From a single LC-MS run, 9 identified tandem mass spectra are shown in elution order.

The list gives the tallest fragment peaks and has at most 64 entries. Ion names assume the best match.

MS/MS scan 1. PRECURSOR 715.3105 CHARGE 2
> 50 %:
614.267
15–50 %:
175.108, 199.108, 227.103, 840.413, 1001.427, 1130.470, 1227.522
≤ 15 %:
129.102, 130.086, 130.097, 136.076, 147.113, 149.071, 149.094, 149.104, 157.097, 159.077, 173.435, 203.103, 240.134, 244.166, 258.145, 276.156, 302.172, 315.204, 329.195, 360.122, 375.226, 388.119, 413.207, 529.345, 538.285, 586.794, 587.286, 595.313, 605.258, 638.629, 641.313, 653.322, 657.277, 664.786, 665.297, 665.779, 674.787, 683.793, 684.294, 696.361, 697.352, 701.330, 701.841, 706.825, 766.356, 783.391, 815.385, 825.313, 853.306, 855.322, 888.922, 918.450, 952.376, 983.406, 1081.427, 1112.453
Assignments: y1 = 147.113, y2 = 276.156, y3 = 375.226, y4 = 538.285, y5 = 595.313, y6 = 696.361, y7 = 783.391, y8 = 840.413, y9 = 1001.427, y10 = 1130.470, y11 = 1227.522, y11(2+) = 614.267, y12(2+) = 664.786, b2 = 203.103, y1-18 = 129.102, y1-17 = 130.086, y2-18 = 258.145, y10-18 = 1112.453, y11-18(2+) = 605.258, a2 = 175.108, int. TG = 159.077, int. TP = 199.108, int. PE = 227.103, int. PEC[+58.0055] = 388.119, imm Y = 136.076, y12(2+) isotope = 665.297
Putative IDs:
- TTPEC[+58.0055]GSTGYVEK (90%)
Measured neutral mass: 1428.606 Da

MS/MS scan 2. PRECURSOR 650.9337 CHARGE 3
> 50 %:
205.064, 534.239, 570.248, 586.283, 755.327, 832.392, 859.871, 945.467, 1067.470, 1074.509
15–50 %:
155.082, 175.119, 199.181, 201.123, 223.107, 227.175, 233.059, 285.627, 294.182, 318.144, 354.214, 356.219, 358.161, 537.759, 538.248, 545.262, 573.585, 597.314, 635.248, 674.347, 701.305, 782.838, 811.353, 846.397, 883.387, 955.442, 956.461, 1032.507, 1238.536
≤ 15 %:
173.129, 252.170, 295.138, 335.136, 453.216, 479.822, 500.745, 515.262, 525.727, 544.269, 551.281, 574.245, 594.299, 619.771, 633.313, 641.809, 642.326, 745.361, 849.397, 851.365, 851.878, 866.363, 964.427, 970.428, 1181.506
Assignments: y1 = 175.119, y4 = 570.248, y4(2+) = 285.627, y6 = 755.327, y7 = 883.387, y8 = 970.428, y9 = 1067.470, y9(2+) = 534.239, y10 = 1181.506, y11 = 1238.536, y11(2+) = 619.771, y12(2+) = 701.305, y13(2+) = 782.838, y14(2+) = 811.353, y15(2+) = 859.871, y15(3+) = 573.585, b2 = 233.059, y7-17 = 866.363, y9-17(2+) = 525.727, y15-17(2+) = 851.365, a2 = 205.064, int. PG = 155.082, int. PGY = 318.144, int. YGN = 335.136, y15-17(2+) isotope = 851.878
Putative IDs:
- C[+58.0055]APGYYGNPSQGQPC[+58.0055]HR (90%)
Measured neutral mass: 1949.779 Da

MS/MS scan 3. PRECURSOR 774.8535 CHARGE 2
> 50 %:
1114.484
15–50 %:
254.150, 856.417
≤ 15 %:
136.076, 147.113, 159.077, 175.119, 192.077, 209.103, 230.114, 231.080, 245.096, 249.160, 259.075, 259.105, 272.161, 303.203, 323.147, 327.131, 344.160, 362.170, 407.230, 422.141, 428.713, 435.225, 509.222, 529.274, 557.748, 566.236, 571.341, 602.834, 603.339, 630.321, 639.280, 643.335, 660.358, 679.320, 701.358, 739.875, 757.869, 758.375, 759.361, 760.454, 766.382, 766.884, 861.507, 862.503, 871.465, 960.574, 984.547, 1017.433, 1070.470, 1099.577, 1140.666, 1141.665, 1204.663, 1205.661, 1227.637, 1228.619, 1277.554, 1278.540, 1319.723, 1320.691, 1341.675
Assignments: y1 = 175.119, y4 = 529.274, y5 = 630.321, y6 = 759.361, y7 = 856.417, y7(2+) = 428.713, y8 = 1017.433, y8(2+) = 509.222, y9 = 1114.484, y9(2+) = 557.748, y10 = 1277.554, y10(2+) = 639.280, b2 = 159.077, b3 = 272.161, b4 = 435.225, b3-18 = 254.150, a4 = 407.230, int. PC[+58.0055]-28 = 231.080, int. PC[+58.0055] = 259.075, int. YPC[+58.0055] = 422.141, imm Y = 136.076, y10 isotope = 1278.540
Putative IDs:
- ASLYPC[+58.0055]PETPQER (90%)
Measured neutral mass: 1547.692 Da
Probably mixed in: TQNPM(+15.99)VTGTSVLGVK, charge 2, m/z 774.41; its peaks: y1 = 147.113, b2 = 230.114, y3 = 303.203, b3 = 344.160, y8 = 760.454, y9 = 861.507, y10 = 960.574, y12 = 1204.663

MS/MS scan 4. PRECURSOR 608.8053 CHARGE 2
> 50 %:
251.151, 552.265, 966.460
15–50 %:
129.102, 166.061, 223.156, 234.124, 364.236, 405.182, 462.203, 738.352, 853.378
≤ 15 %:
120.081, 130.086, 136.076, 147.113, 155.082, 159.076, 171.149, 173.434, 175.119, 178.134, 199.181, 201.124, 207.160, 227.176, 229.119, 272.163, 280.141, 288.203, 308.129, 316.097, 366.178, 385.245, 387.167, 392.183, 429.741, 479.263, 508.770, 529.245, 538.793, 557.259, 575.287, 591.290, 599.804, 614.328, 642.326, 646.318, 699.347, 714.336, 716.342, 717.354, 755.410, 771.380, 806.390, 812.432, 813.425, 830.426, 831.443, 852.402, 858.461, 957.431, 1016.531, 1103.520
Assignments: y1 = 147.113, y2 = 308.129, y3 = 405.182, y4 = 462.203, y5 = 575.287, y6 = 738.352, y7 = 853.378, y8 = 966.460, y9 = 1103.520, y9(2+) = 552.265, b2 = 251.151, b3 = 364.236, b4 = 479.263, b5 = 642.326, b6 = 755.410, b7 = 812.432, y1-18 = 129.102, y1-17 = 130.086, y3-18 = 387.167, a2 = 223.156, a5 = 614.328, p-18(2+) = 599.804, int. GP = 155.082, int. LD-28 = 201.124, int. LD = 229.119, int. GPC[+58.0055] = 316.097, int. HLD = 366.178, int. LDY = 392.183, int. HLDY = 529.245, imm Y = 136.076, b7 isotope = 813.425
Putative IDs:
- LHLDYIGPC[+58.0055]K (90%)
Measured neutral mass: 1215.596 Da

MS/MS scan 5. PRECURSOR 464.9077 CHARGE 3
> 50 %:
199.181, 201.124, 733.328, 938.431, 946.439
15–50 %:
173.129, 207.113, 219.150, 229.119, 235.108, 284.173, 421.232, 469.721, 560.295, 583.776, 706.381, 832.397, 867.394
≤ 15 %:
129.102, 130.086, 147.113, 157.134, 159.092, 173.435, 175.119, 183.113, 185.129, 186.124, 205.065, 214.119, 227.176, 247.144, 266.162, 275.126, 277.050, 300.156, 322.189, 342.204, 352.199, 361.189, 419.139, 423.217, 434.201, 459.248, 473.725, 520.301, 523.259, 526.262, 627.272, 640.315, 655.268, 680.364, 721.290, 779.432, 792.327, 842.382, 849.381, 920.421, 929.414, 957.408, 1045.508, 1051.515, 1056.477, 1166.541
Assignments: y1 = 147.113, y2 = 284.173, y3 = 421.232, y4 = 520.301, y5 = 706.381, y6 = 867.394, y6(2+) = 434.201, y7 = 938.431, y7(2+) = 469.721, y8 = 1051.515, y8(2+) = 526.262, y9 = 1166.541, y9(2+) = 583.776, y10(2+) = 640.315, b2 = 227.176, b3 = 342.204, y1-18 = 129.102, y1-17 = 130.086, y2-18 = 266.162, a2 = 199.181, int. DIA = 300.156, int. AC[+58.0055]W = 419.139, int. WVH = 423.217, imm W = 159.092
Putative IDs:
- ILDIAC[+58.0055]WVHHK (90%)
Measured neutral mass: 1391.701 Da

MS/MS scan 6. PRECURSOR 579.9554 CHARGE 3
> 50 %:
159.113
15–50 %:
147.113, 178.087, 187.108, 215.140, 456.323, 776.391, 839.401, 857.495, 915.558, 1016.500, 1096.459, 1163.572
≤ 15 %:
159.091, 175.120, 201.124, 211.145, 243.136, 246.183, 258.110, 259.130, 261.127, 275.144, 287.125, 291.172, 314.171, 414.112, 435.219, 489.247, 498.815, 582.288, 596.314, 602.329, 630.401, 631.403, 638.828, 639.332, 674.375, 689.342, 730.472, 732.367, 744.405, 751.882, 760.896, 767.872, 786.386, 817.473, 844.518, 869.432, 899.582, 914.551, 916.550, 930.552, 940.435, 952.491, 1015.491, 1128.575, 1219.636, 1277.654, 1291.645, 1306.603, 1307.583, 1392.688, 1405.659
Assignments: y1 = 147.113, y2 = 246.183, y4 = 456.323, y6 = 732.367, y7(2+) = 435.219, y8 = 1016.500, y9 = 1163.572, y9(2+) = 582.288, y10(2+) = 638.828, y11(2+) = 689.342, y13(2+) = 776.391, b2 = 187.108, b8 = 869.432, y13-17(2+) = 767.872, a2 = 159.113, int. PL = 211.145, int. TI = 215.140, int. HC[+58.0055]D = 414.112, y10(2+) isotope = 639.332
Putative IDs:
- SVSSTIFFHC[+58.0055]DPLVK (90%)
Measured neutral mass: 1736.844 Da

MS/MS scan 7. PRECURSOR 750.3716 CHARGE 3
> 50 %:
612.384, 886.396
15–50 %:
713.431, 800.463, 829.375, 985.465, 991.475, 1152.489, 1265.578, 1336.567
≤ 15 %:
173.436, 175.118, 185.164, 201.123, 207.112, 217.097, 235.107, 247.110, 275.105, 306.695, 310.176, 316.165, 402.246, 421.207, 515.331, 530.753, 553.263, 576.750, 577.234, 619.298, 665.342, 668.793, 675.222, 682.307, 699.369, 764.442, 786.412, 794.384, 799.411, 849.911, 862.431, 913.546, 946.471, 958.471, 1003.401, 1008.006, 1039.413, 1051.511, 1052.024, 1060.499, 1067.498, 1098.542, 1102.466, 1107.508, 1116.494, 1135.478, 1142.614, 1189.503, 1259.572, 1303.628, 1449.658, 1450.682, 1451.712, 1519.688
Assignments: y1 = 175.118, y3 = 402.246, y4 = 515.331, y5 = 612.384, y5(2+) = 306.695, y6 = 713.431, y7 = 800.463, y8 = 913.546, y11 = 1142.614, y12 = 1303.628, y13 = 1450.682, y14(2+) = 794.384, y17(2+) = 958.471, y18(2+) = 1008.006, y19(2+) = 1051.511, b2 = 235.107, b4 = 421.207, b7 = 799.411, b8 = 946.471, b9 = 1107.508, b12 = 1336.567, b12(2+) = 668.793, b13 = 1449.658, y15-17(2+) = 849.911, b2-18 = 217.097, b3-18 = 316.165, a2 = 207.112, int. SL = 201.123, y19(2+) isotope = 1052.024
Putative IDs:
- FSVSLQHFC[+58.0055]GGDLSTPIQVR (90%)
Measured neutral mass: 2248.093 Da

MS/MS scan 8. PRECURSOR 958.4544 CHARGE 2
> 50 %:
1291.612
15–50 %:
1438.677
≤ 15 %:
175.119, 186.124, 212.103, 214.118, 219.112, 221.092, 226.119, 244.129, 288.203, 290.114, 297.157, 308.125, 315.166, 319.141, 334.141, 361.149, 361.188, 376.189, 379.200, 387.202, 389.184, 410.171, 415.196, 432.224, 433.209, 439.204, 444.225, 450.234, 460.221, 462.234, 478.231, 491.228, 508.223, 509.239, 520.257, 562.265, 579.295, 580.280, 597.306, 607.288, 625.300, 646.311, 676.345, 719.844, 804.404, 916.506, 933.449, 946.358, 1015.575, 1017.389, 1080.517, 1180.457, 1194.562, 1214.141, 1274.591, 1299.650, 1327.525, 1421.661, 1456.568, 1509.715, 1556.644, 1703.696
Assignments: y1 = 175.119, y2 = 288.203, y4 = 520.257, y6 = 676.345, y7 = 804.404, y8 = 933.449, y9 = 1080.517, y10 = 1194.562, y11 = 1291.612, y11(2+) = 646.311, y12 = 1438.677, y12(2+) = 719.844, y13 = 1509.715, b2 = 221.092, b3 = 308.125, b5 = 478.231, b6 = 625.300, y11-17 = 1274.591, y12-17 = 1421.661, b3-18 = 290.114, b4-18 = 389.184, b5-18 = 460.221, b6-18 = 607.288, a5 = 450.234, a6 = 597.306, int. PN = 212.103, int. AF = 219.112, int. GSV-18 = 226.119, int. GSV = 244.129, int. GSVA = 315.166
Putative IDs:
- YGSVAFPNFEQGVAC[+58.0055]LR (90%)
Measured neutral mass: 1914.894 Da

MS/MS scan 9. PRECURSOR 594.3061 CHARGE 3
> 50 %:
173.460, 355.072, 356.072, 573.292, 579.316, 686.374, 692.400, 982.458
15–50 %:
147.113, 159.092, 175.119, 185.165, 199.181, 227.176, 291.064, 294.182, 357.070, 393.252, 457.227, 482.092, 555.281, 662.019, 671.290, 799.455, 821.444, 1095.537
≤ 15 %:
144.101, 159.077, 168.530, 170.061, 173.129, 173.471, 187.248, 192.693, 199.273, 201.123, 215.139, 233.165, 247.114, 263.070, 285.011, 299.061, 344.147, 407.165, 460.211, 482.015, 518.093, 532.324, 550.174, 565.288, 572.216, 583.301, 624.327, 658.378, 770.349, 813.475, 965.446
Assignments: y1 = 147.113, y2 = 294.182, y3 = 393.252, y5 = 579.316, y6 = 692.400, y7 = 821.444, y8 = 982.458, y9 = 1095.537, b4 = 460.211, b5 = 573.292, b6 = 686.374, b7 = 799.455, b5-18 = 555.281, a6 = 658.378, int. II-28 = 199.181, int. II = 227.176, int. C[+58.0055]E-28 = 263.070, int. C[+58.0055]E = 291.064, int. DDI = 344.147, int. DDII = 457.227
Putative IDs:
- TKDDIIIC[+58.0055]EIGEVFK (90%)
Measured neutral mass: 1779.896 Da

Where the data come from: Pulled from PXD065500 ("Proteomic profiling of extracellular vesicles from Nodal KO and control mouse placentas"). Sample species: Mus musculus. Extracellular vesicles were isolated from embryonic day 10.5 placentas of control mice and mice with a uterine-specific Nodal knockout. Proteomes of the vesicles were compared to see whether they reflect impaired placentation and midgestational pregnancy complications. Conditions of this sample: material: placental extracellular vesicles; time: embryonic day 10.5; extract: size exclusion chromatography EVs, gel band. Digestion was done with trypsin. Mass spectrometer used: Orbitrap Fusion.